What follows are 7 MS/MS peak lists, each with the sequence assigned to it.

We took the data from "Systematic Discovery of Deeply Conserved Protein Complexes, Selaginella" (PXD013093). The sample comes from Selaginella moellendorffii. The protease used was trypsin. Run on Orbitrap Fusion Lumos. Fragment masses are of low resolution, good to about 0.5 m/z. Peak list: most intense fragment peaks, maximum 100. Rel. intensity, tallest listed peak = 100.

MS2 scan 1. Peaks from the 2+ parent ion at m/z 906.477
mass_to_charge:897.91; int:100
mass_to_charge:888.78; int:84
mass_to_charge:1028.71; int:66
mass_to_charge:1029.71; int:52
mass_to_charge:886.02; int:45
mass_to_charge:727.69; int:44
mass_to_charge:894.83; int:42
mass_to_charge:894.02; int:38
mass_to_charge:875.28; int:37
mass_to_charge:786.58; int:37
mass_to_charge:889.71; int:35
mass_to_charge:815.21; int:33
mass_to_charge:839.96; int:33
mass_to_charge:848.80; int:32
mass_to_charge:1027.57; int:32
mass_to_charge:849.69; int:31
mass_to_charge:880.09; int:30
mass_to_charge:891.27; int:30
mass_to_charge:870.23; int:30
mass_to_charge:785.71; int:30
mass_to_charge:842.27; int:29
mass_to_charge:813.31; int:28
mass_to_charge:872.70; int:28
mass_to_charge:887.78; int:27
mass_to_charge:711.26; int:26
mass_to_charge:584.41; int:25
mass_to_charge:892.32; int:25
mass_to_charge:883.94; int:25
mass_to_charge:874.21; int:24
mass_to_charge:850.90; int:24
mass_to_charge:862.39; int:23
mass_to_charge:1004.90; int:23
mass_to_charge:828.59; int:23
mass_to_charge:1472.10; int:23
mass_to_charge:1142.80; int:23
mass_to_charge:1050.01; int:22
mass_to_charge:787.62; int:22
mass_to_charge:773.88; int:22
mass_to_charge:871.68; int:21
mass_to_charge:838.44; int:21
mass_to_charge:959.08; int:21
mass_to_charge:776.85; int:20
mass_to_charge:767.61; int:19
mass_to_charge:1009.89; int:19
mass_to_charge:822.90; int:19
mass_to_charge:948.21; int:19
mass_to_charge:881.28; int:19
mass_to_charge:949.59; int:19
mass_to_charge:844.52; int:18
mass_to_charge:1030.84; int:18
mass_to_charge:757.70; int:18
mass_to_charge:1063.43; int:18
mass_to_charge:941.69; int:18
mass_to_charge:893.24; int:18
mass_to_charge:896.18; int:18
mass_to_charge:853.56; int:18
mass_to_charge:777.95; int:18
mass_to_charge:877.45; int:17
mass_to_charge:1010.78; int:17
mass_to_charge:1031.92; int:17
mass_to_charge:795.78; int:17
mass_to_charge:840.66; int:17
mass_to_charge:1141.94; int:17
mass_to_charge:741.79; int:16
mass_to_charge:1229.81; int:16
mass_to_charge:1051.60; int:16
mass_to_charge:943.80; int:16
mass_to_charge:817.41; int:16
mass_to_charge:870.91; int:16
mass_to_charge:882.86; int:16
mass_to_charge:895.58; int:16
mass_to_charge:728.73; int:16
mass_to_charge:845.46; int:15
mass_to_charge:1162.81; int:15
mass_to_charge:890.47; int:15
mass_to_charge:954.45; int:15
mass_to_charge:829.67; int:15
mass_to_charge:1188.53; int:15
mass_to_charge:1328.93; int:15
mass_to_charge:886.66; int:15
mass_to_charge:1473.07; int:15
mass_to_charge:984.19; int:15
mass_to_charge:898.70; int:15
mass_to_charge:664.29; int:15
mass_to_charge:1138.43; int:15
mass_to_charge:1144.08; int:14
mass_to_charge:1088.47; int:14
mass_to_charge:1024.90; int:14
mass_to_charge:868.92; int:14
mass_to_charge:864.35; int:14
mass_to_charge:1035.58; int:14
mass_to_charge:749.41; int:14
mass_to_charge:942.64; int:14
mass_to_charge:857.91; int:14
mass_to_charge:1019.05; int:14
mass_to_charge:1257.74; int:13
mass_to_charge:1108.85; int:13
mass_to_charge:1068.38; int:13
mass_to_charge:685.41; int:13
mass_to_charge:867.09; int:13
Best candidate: ELLEGEISLEDSRPPK
P(correct): 0.98
Observed mass: 1810.939 Da
Stretches of unproven order: E1-I7, E10-D11, S12-K16
Ion assignments:
- 584.41: y5
- 828.59: y7
- 829.67: y7 iso1
- 897.91: precursor-H2O++
- 941.69: y8
- 1028.71: y9
- 1029.71: y9 iso1

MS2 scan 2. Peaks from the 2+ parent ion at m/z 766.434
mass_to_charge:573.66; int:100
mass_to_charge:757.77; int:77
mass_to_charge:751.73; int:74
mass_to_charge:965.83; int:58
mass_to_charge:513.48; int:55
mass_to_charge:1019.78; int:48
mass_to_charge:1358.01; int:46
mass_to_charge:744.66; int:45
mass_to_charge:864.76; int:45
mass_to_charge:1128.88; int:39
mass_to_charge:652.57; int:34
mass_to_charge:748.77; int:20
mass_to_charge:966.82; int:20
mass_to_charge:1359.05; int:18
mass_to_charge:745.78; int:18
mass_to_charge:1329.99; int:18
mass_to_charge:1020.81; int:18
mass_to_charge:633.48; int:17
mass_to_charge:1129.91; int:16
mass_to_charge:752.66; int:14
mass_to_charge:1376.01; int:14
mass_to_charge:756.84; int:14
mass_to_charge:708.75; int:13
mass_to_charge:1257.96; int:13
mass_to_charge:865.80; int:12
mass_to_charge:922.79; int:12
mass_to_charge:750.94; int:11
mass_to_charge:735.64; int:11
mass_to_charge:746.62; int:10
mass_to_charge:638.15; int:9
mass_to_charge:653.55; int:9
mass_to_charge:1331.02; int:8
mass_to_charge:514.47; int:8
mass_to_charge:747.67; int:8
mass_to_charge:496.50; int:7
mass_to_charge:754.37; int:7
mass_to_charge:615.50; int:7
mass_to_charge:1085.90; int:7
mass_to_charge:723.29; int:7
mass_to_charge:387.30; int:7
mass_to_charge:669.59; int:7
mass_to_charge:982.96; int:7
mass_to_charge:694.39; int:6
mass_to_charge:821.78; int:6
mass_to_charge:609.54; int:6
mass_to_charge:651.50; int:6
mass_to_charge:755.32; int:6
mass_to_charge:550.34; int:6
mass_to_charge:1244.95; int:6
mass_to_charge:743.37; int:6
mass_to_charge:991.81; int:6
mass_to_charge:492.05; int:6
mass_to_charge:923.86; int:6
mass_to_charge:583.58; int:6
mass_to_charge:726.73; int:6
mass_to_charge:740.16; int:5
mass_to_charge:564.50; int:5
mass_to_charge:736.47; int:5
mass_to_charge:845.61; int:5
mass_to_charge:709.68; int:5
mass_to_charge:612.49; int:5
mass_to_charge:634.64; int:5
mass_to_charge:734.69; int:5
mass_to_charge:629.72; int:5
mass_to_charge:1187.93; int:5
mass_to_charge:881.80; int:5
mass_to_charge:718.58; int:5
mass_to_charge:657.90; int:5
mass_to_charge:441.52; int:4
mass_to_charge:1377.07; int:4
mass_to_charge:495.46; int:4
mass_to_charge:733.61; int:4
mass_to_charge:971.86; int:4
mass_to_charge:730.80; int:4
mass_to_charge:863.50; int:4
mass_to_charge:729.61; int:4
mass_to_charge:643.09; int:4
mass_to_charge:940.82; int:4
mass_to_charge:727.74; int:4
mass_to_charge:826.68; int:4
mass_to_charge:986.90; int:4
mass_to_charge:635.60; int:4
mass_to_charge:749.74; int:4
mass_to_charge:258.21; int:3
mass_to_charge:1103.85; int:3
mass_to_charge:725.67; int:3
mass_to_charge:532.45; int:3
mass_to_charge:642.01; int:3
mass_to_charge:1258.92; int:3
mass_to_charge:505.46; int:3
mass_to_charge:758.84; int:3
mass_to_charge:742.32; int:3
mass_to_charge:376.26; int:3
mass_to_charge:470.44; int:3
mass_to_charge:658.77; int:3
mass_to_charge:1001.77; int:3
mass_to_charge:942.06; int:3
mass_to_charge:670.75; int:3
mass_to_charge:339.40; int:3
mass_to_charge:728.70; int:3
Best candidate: SGLEYTIVRPAGLR
P(correct): 0.99
Observed mass: 1530.853 Da
Stretches of unproven order: S1-L3, I7-V8, P10-A11
Ion assignments:
- 258.21: b3
- 387.30: b4
- 495.46: y5-H2O
- 496.50: y5-NH3
- 513.48: y5
- 514.47: y5 iso1
- 532.45: b5-H2O
- 550.34: b5
- 573.66: y10++
- 633.48: b6-H2O
- 634.64: b6-H2O iso1
- 638.15: y11++
- 652.57: y6-NH3
- 653.55: y6-NH3 iso1
- 669.59: y6
- 670.75: y6 iso1
- 757.77: precursor-H2O++
- 845.61: b8-H2O
- 863.50: b8
- 864.76: y8-NH3
- 865.80: y8-NH3 iso1
- 881.80: y8
- 1001.77: b9-H2O
- 1019.78: b9
- 1020.81: b9 iso1
- 1187.93: b11
- 1244.95: b12
- 1257.96: y11-NH3
- 1258.92: y11-NH3 iso1
- 1329.99: a13
- 1358.01: b13
- 1359.05: b13 iso1

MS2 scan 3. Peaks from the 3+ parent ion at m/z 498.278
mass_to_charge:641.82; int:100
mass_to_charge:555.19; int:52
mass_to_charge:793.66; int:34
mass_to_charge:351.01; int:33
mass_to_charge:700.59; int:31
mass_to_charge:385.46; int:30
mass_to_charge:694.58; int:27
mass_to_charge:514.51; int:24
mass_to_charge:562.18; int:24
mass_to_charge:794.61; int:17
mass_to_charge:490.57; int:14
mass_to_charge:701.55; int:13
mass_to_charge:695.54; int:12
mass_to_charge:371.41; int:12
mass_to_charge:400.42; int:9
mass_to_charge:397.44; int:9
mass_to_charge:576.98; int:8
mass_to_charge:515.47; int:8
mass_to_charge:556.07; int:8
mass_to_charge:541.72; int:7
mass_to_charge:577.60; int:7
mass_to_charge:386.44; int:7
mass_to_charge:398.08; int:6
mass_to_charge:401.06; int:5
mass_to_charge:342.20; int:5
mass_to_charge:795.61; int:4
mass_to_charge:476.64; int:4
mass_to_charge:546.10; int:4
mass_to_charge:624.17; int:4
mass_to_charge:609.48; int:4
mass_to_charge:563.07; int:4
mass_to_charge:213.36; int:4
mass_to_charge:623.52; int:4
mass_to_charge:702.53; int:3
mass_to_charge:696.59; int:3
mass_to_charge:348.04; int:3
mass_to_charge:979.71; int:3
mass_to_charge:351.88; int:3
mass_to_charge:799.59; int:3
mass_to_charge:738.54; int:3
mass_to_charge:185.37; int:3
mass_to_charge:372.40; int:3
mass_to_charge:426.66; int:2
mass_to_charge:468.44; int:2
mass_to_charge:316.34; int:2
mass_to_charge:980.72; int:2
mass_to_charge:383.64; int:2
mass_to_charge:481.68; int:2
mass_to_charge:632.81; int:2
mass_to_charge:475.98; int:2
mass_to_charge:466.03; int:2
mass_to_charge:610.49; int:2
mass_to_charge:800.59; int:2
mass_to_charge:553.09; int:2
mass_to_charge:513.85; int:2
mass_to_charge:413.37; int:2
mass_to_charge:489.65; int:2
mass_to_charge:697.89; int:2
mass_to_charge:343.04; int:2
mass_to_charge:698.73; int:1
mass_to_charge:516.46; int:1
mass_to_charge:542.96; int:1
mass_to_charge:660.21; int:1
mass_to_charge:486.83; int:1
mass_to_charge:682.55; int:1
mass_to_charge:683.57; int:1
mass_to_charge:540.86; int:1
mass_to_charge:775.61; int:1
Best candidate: KLEPPEVWEPLR
P(correct): 0.99
Observed mass: 1491.812 Da
Stretches of unproven order: K1-E3, P5-E6, P10-R12
Ion assignments:
- 348.04: b6++
- 351.01: y5++
- 371.41: b3
- 372.40: b3 iso1
- 385.46: y3
- 386.44: y3 iso1
- 397.44: b7++
- 400.42: y6++
- 468.44: b4
- 490.57: b8++
- 514.51: y4
- 515.47: y4 iso1
- 555.19: b9++
- 562.18: y9++
- 694.58: b6
- 695.54: b6 iso1
- 700.59: y5
- 701.55: y5 iso1
- 793.66: b7
- 794.61: b7 iso1
- 799.59: y6
- 800.59: y6 iso1
- 979.71: b8
- 980.72: b8 iso1

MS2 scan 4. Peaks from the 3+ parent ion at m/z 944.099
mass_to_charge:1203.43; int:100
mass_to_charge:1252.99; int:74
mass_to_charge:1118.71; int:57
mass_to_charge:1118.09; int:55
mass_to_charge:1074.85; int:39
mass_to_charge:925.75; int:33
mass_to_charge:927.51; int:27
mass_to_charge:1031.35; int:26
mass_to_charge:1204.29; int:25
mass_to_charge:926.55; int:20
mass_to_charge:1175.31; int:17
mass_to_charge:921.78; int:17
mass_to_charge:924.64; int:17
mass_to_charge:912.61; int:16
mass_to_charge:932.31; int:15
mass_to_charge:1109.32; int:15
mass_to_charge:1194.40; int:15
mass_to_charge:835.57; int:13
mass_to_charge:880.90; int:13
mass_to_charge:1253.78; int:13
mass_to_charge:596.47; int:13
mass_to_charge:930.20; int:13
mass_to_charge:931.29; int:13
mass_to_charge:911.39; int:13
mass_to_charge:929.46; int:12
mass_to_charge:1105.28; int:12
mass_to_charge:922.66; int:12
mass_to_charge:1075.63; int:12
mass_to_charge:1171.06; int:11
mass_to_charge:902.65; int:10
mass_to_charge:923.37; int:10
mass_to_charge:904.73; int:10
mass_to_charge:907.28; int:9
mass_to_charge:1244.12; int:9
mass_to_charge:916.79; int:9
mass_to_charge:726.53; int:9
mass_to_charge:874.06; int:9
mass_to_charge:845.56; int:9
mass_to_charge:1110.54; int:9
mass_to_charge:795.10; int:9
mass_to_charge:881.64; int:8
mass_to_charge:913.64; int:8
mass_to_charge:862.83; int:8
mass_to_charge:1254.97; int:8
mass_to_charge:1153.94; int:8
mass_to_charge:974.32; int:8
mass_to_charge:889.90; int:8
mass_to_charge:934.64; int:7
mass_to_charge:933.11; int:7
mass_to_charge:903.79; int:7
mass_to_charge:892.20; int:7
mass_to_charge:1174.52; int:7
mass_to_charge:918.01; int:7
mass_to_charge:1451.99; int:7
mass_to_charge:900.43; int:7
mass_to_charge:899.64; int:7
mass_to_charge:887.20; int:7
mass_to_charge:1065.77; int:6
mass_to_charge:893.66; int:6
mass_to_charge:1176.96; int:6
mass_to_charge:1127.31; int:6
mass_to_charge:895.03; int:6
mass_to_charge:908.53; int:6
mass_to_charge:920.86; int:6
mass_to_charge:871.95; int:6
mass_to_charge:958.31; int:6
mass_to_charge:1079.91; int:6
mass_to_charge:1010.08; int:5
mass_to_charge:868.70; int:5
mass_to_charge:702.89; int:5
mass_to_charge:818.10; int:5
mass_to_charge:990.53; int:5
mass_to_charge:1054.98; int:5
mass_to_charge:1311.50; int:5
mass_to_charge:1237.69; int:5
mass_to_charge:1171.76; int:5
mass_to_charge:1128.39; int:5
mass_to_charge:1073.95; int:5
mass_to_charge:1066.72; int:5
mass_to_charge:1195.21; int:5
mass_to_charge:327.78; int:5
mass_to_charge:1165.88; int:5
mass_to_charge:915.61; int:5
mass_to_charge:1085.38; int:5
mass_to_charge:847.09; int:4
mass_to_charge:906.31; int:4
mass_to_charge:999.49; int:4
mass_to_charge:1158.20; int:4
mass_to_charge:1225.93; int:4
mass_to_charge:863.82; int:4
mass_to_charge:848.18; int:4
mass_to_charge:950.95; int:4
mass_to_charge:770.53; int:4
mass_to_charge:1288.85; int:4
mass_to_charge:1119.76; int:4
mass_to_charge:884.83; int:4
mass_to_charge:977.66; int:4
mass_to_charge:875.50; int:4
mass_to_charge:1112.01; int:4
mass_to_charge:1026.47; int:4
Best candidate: GVAVVGISSNSVATHPEDGPEM(ox)M(ox)AEDAK
P(correct): 0.98
Species: Selaginella moellendorffii
Observed mass: 2829.275 Da
Stretches of unproven order: G1-V4, N10-A13, T14-H15, P16-K28
Ion assignments:
- 596.47: b7
- 726.53: y13++
- 770.53: b9
- 795.10: y14++ or b17-NH3++
- 835.57: y24+++
- 845.56: y15++
- 929.46: b20-NH3++ or b20-H2O++
- 1031.35: y19++
- 1074.85: y20++
- 1118.09: y21++
- 1174.52: y22++
- 1203.43: y23++
- 1252.99: y24++

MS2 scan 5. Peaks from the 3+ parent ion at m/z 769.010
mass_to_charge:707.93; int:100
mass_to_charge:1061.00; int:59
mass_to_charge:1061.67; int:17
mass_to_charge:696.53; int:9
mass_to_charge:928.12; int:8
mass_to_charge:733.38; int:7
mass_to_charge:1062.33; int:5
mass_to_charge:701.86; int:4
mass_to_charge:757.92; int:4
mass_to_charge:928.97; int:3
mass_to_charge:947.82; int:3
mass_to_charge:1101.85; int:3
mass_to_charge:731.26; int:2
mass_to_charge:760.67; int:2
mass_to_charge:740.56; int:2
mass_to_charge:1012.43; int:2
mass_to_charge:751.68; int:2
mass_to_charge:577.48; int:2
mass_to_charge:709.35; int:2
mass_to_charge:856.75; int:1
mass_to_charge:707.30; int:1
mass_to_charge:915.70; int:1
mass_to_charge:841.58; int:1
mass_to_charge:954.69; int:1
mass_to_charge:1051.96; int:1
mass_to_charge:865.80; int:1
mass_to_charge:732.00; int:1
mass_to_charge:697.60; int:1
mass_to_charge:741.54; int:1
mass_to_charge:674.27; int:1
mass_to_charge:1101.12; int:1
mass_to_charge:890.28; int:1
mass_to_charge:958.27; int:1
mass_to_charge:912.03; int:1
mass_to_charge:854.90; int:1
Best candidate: NAPEADDLSHWDLTYWSER
P(correct): 0.90
Observed mass: 2304.008 Da
Stretches of unproven order: N1-E4, A5-R19
Ion assignments:
- 696.53: b7-NH3
- 697.60: b7-NH3 iso1
- 947.82: y15++

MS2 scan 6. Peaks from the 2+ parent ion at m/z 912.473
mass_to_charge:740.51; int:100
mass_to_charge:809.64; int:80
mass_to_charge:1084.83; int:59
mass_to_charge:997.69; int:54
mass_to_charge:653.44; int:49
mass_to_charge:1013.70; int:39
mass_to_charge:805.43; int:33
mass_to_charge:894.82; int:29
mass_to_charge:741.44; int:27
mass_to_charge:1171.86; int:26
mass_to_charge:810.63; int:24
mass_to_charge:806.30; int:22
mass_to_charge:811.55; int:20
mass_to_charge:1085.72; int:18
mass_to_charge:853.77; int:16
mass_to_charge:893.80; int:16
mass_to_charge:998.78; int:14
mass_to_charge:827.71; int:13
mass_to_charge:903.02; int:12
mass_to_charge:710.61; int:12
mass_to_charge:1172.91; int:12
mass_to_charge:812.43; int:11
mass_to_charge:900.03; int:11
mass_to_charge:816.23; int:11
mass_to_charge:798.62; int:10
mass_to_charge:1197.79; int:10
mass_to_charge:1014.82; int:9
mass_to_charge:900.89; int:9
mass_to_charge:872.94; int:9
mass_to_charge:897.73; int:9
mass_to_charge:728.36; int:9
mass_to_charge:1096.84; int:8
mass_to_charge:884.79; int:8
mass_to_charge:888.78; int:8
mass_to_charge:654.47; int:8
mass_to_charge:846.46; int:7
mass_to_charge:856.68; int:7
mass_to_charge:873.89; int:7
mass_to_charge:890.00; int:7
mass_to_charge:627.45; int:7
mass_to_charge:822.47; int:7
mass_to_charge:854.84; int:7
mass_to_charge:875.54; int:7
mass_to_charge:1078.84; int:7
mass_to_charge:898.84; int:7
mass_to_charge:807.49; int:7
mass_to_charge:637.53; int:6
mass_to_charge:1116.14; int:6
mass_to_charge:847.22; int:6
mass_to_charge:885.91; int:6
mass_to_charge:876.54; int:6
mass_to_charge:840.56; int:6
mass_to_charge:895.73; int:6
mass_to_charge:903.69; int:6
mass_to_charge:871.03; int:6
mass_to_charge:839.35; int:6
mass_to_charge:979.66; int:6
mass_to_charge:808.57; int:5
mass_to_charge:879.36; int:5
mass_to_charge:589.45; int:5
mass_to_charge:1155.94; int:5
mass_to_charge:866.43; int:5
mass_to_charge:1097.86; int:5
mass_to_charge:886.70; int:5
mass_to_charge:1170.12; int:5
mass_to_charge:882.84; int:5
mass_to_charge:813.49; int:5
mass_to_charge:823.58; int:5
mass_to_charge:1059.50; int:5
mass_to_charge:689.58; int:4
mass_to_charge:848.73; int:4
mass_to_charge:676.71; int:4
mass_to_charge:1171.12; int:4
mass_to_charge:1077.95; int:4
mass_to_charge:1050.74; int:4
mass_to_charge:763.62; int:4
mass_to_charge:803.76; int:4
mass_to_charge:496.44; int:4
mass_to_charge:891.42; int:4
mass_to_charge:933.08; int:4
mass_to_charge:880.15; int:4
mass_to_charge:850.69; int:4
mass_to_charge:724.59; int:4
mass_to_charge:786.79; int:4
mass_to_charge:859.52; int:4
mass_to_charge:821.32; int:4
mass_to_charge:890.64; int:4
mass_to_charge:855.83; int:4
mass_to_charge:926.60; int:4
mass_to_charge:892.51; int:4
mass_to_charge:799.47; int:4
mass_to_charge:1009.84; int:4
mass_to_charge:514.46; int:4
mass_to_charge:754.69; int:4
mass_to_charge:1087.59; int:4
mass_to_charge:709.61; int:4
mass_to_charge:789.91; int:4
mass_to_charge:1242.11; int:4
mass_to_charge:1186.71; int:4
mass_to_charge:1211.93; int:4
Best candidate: (ac)-ASVTLLTVWASPFSM(ox)R
P(correct): 0.99
Observed mass: 1822.931 Da
Stretches of unproven order: A1-L5, P12-R16
Ion assignments:
- 496.44: b5-H2O
- 514.46: b5
- 627.45: b6
- 653.44: y5
- 654.47: y5 iso1
- 710.61: b7-H2O
- 740.51: y6
- 741.44: y6 iso1
- 809.64: b8-H2O
- 810.63: b8-H2O iso1
- 811.55: y7
- 812.43: y7 iso1
- 827.71: b8
- 979.66: y8-H2O
- 997.69: y8
- 998.78: y8 iso1
- 1013.70: b9
- 1014.82: b9 iso1
- 1084.83: b10
- 1085.72: b10 iso1
- 1096.84: y9
- 1097.86: y9 iso1
- 1171.86: b11
- 1172.91: b11 iso1
- 1197.79: y10

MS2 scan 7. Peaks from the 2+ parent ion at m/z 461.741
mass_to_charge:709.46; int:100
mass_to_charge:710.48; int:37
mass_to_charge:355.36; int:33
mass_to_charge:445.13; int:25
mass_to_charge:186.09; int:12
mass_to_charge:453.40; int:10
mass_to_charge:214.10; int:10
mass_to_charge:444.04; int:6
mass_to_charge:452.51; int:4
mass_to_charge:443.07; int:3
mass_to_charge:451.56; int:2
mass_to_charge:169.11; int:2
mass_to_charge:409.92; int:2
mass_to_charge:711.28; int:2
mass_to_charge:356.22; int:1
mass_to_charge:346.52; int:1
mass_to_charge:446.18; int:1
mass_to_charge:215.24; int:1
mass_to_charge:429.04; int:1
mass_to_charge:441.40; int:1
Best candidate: NVPEHAQK
P(correct): 0.85
Observed mass: 921.467 Da
Stretches of unproven order: N1-V2, P3-K8
Ion assignments:
- 186.09: a2
- 214.10: b2
- 355.36: y6++
- 709.46: y6
- 710.48: y6 iso1